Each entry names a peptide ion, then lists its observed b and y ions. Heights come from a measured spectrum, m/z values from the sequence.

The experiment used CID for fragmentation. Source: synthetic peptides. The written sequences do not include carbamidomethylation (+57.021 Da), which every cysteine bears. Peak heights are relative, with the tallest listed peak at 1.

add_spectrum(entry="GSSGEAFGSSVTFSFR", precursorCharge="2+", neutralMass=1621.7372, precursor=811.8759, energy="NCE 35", data=[(322.187,0.04,"y2+"),(409.219,0.13,"y3+"),(418.157,0.02,"b5+"),(489.194,0.06,"b6+"),(556.288,0.23,"y4+"),(567.783,0.02,"y10++"),(636.262,0.18,"b7+"),(657.336,0.50,"y5+"),(667.822,0.02,"y12++"),(693.284,0.07,"b8+"),(696.333,0.05,"y13++"),(739.849,0.14,"y14++"),(756.404,0.16,"y6+"),(780.316,0.09,"b9+"),(783.365,0.01,"y15++"),(843.436,0.29,"y7+"),(867.348,0.04,"b10+"),(930.468,0.33,"y8+"),(966.416,0.10,"b11+"),(987.489,1.00,"y9+"),(1067.464,0.08,"b12+"),(1134.558,0.60,"y10+"),(1205.595,0.31,"y11+"),(1214.532,0.06,"b13+"),(1301.564,0.06,"b14+"),(1334.638,0.02,"y12+"),(1391.659,0.01,"y13+"),(1448.633,0.08,"b15+")])

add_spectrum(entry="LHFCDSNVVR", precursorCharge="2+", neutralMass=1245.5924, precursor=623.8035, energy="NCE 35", data=[(251.150,0.41,"b2+"),(274.187,0.02,"y2+"),(380.658,0.02,"b6++"),(398.219,0.20,"b3+"),(487.299,0.03,"y4+"),(498.732,0.02,"y8++"),(558.249,0.05,"b4+"),(567.261,0.31,"y9++"),(574.331,0.15,"y5+"),(673.276,0.08,"b5+"),(689.358,0.08,"y6+"),(760.308,0.01,"b6+"),(849.388,0.33,"y7+"),(874.351,0.01,"b7+"),(973.420,0.03,"b8+"),(996.457,1.00,"y8+"),(1072.488,0.04,"b9+")])

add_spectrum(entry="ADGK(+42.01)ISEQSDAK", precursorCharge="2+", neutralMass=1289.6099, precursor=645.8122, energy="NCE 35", data=[(218.150,0.04,"y2+"),(333.177,0.03,"y3+"),(414.198,0.19,"b4+"),(420.209,0.10,"y4+"),(524.269,0.04,"y9++"),(527.282,0.28,"b5+"),(548.267,0.10,"y5+"),(552.780,0.17,"y10++"),(610.294,0.02,"y11++"),(614.314,0.07,"b6+"),(677.310,0.12,"y6+"),(743.357,0.03,"b7+"),(764.342,1.00,"y7+"),(871.416,0.05,"b8+"),(877.426,0.57,"y8+"),(958.448,0.03,"b9+"),(1073.475,0.07,"b10+"),(1104.553,0.01,"y10+"),(1144.512,0.05,"b11+")])

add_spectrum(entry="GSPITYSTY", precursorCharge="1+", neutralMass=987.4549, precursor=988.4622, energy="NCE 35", data=[(355.198,0.03,"b4+"),(456.245,0.30,"b5+"),(533.224,0.20,"y4+"),(619.309,1.00,"b6+"),(706.341,0.36,"b7+"),(807.388,0.53,"b8+")])

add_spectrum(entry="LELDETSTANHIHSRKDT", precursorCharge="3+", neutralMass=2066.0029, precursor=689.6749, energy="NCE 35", data=[(243.134,0.09,"b2+"),(356.218,0.02,"b3+"),(471.245,0.01,"b4+"),(497.265,0.02,"y8++"),(554.286,0.02,"y9++"),(589.805,0.02,"y10++"),(600.288,0.01,"b5+"),(606.321,0.01,"y5+"),(640.329,0.04,"y11++"),(683.845,0.04,"y12++"),(734.369,0.15,"y13++"),(798.890,0.13,"y14++"),(856.464,0.35,"y7+"),(912.945,1.00,"y16++"),(977.467,0.08,"y17++")])

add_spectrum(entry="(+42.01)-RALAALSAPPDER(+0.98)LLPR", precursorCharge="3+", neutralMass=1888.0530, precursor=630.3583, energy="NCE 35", data=[(272.172,0.09,"y2+"),(363.219,0.01,"b7++"),(385.256,0.04,"y3+"),(398.737,0.02,"b8++"),(454.277,0.02,"b4+"),(498.340,0.01,"y4+"),(525.314,0.07,"b5+"),(547.304,1.00,"y9++"),(582.822,0.04,"y10++"),(638.398,0.03,"b6+"),(725.430,0.03,"b7+"),(752.910,0.10,"b14++"),(753.917,0.02,"y14++"),(796.468,0.46,"b8+"),(809.452,0.13,"b15++"),(810.459,0.03,"y15++"),(996.547,0.03,"y8+"),(1093.600,0.15,"y9+")])

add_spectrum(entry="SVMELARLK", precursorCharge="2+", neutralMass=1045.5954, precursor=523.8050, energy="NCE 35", data=[(187.108,0.11,"b2+"),(244.171,0.02,"y4++"),(260.197,0.06,"y2+"),(300.713,0.02,"y5++"),(318.148,0.05,"b3+"),(365.235,0.02,"y6++"),(394.210,0.05,"b7++"),(416.298,0.11,"y3+"),(430.755,1.00,"y7++"),(447.191,0.09,"b4+"),(480.289,0.08,"y8++"),(487.335,0.34,"y4+"),(560.275,0.02,"b5+"),(600.419,0.39,"y5+"),(729.462,0.36,"y6+"),(787.413,0.13,"b7+"),(860.502,0.39,"y7+"),(900.497,0.20,"b8+")])

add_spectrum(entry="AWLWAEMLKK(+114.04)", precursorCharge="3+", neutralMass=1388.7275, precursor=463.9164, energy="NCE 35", data=[(258.124,0.45,"b2+"),(261.156,0.03,"y1+"),(317.191,0.02,"y4++"),(371.208,0.13,"b3+"),(389.251,0.04,"y2+"),(417.231,0.08,"y6++"),(502.335,0.08,"y3+"),(510.271,0.42,"y7++"),(557.287,0.03,"b4+"),(566.813,1.00,"y8++"),(628.324,0.02,"b5+"),(633.375,0.06,"y4+"),(659.852,0.02,"y9++"),(757.367,0.02,"b6+"),(762.418,0.04,"y5+"),(833.455,0.08,"y6+")])

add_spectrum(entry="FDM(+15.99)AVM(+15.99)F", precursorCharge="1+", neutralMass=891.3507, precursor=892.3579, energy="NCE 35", data=[(263.103,0.02,"b2+"),(313.122,0.06,"y2+"),(410.138,0.11,"b3+"),(412.190,0.07,"y3+"),(481.175,0.23,"b4+"),(483.227,0.04,"y4+"),(580.244,1.00,"b5+"),(630.263,0.10,"y5+"),(727.279,0.97,"b6+"),(745.290,0.02,"y6+")])

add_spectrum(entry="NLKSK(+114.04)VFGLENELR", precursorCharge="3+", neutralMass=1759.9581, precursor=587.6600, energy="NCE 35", data=[(175.119,0.02,"y1+"),(228.134,0.07,"b2+"),(288.203,0.16,"y2+"),(343.203,0.02,"b5++"),(356.229,0.07,"b3+"),(387.211,0.05,"y6++"),(392.737,0.07,"b6++"),(415.722,0.05,"y7++"),(417.246,0.09,"y3+"),(443.261,0.09,"b4+"),(466.272,0.27,"b7++"),(489.256,0.39,"y8++"),(494.782,1.00,"b8++"),(531.289,0.43,"y4+"),(538.790,0.09,"y9++"),(551.324,0.25,"b9++"),(615.846,0.07,"b10++"),(660.331,0.45,"y5+"),(672.867,0.09,"b11++"),(685.399,0.09,"b5+"),(703.375,0.16,"y11++"),(737.388,0.07,"b12++"),(767.423,0.61,"y12++"),(773.415,0.23,"y6+"),(784.468,0.48,"b6+"),(793.930,0.05,"b13++"),(823.965,0.05,"y13++"),(830.437,0.43,"y7+"),(931.536,0.05,"b7+"),(977.505,0.20,"y8+")])

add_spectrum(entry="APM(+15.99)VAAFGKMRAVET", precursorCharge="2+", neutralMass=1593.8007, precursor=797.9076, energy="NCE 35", data=[(415.201,0.11,"b4+"),(486.238,0.11,"b5+"),(557.275,0.16,"b6+"),(575.315,0.11,"y5+"),(588.804,0.16,"b11++"),(590.811,0.05,"y11++"),(624.323,0.11,"b12++"),(640.345,0.11,"y12++"),(673.857,0.68,"b13++"),(704.344,0.21,"b7+"),(706.355,0.74,"y6+"),(713.863,0.11,"y13++"),(738.379,1.00,"b14++"),(761.365,0.11,"b8+"),(762.389,0.21,"y14++"),(834.450,0.11,"y7+"),(889.460,0.05,"b9+"),(891.472,0.42,"y8+"),(1020.501,0.05,"b10+"),(1038.540,0.37,"y9+"),(1109.577,0.37,"y10+"),(1180.614,0.26,"y11+"),(1279.683,0.11,"y12+")])

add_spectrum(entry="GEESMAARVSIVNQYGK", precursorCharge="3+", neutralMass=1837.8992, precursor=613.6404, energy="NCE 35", data=[(187.071,0.07,"b2+"),(204.134,0.09,"y2+"),(305.153,0.01,"y5++"),(316.114,0.08,"b3+"),(354.687,0.05,"y6++"),(367.198,0.17,"y3+"),(403.146,0.05,"b4+"),(411.229,0.03,"y7++"),(416.685,0.11,"b8++"),(454.745,0.04,"y8++"),(466.219,0.23,"b9++"),(495.256,0.12,"y4+"),(504.280,0.07,"y9++"),(509.735,0.56,"b10++"),(534.186,0.15,"b5+"),(566.277,0.69,"b11++"),(582.330,0.34,"y10++"),(605.224,0.47,"b6+"),(609.299,0.19,"y5+"),(653.367,0.78,"y12++"),(672.832,0.14,"b13++"),(676.261,0.06,"b7+"),(708.367,1.00,"y6+"),(718.888,0.11,"y13++"),(736.862,0.16,"b14++"),(762.404,0.41,"y14++"),(818.393,0.37,"b15++"),(821.452,0.37,"y7+"),(826.925,0.68,"y15++"),(832.362,0.09,"b8+"),(846.904,0.15,"b16++"),(891.446,0.02,"y16++"),(908.484,0.26,"y8+"),(931.430,0.10,"b9+"),(1007.552,0.08,"y9+"),(1018.462,0.07,"b10+"),(1131.546,0.04,"b11+")])

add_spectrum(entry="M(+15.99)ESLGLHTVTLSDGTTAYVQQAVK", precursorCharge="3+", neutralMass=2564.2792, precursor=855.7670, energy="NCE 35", data=[(246.181,0.01,"y2+"),(277.085,0.01,"b2+"),(317.218,0.04,"y3+"),(418.237,0.01,"y7++"),(445.277,0.12,"y4+"),(504.280,0.02,"y9++"),(534.223,0.03,"b5+"),(543.268,0.02,"b10++"),(573.336,0.25,"y5+"),(583.314,0.01,"y11++"),(599.810,0.04,"b11++"),(640.828,0.01,"y12++"),(643.326,0.06,"b12++"),(672.404,0.37,"y6+"),(684.344,0.04,"y13++"),(700.840,0.20,"b13++"),(729.351,0.10,"b14++"),(740.886,0.02,"y14++"),(779.875,0.24,"b15++"),(784.366,0.02,"b7+"),(791.410,0.09,"y15++"),(830.398,0.14,"b16++"),(835.467,1.00,"y7+"),(840.944,0.02,"y16++"),(865.917,0.12,"b17++"),(891.468,0.01,"y17++"),(906.504,0.51,"y8+"),(947.449,0.27,"b18++"),(959.997,0.02,"y18++"),(984.482,0.09,"b9+"),(996.983,0.32,"b19++"),(1007.552,0.32,"y9+"),(1045.050,0.03,"y20++"),(1061.012,0.32,"b20++"),(1085.530,0.05,"b10+"),(1101.592,0.01,"y21++"),(1108.600,0.06,"y10+"),(1125.041,0.23,"b21++"),(1145.108,0.04,"y22++"),(1160.560,0.37,"b22++"),(1165.621,0.09,"y11+"),(1198.614,0.09,"b11+"),(1210.094,0.97,"b23++"),(1280.648,0.05,"y12+"),(1285.646,0.03,"b12+"),(1367.680,0.05,"y13+"),(1400.673,0.05,"b13+"),(1457.694,0.02,"b14+"),(1558.742,0.02,"b15+")])